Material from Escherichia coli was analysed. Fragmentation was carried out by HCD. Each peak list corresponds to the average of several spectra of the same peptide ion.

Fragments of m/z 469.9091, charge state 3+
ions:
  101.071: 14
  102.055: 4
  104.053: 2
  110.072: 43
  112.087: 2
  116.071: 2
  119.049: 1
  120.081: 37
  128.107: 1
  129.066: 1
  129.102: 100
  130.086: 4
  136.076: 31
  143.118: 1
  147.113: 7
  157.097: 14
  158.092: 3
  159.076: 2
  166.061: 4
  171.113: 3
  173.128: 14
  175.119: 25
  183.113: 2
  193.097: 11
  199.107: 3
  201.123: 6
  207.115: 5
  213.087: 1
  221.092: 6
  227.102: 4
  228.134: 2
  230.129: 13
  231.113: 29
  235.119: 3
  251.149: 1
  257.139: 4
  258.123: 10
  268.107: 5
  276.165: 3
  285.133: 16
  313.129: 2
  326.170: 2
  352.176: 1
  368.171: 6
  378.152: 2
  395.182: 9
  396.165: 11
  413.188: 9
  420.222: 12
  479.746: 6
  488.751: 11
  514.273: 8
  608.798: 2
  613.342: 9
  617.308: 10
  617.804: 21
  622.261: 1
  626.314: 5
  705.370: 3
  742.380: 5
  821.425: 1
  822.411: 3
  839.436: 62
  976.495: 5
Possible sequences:
1. GVQFHPEVTHTR - 99%
Modifications: none; Formula: C62H94N20O18; Intensity explained: 73%; Bond coverage: 9 of 11; Taxon: Escherichia coli; Order taken from the database: G1-V2, Q3-F4
Marked peaks: 101.07 (immonium Q), 102.06 (immonium E), 110.07 (immonium H), 112.09 (immonium R-NH3), 120.08 (immonium F), 129.10 (a(2)), 157.10 (b(2)), 158.09 (y(1)-NH3), 173.13 (int. VT-CO), 175.12 (y(1)), 183.11 (int. VT-H2O), 199.11 (int. PE-CO), 201.12 (int. VT), 207.12 (y(3)(2+)), 227.10 (int. PE), 228.13 (int. VQ), 235.12 (int. HP), 257.14 (int. FH-CO), 276.17 (y(2)), 285.13 (int. FH), 326.17 (int. PEV), 413.19 (int. QFH), 420.22 (y(7)(2+)), 479.75 (y(8)-H2O(2+)), 488.75 (y(8)(2+)), 514.27 (y(4)), 613.34 (y(5)), 617.31 (b(11)(2+)), 617.80 (y(10)-NH3(2+)), 626.31 (y(10)(2+)), 742.38 (y(6)), 821.43 (y(7)-H2O), 822.41 (y(7)-NH3), 839.44 (y(7)), 976.50 (y(8))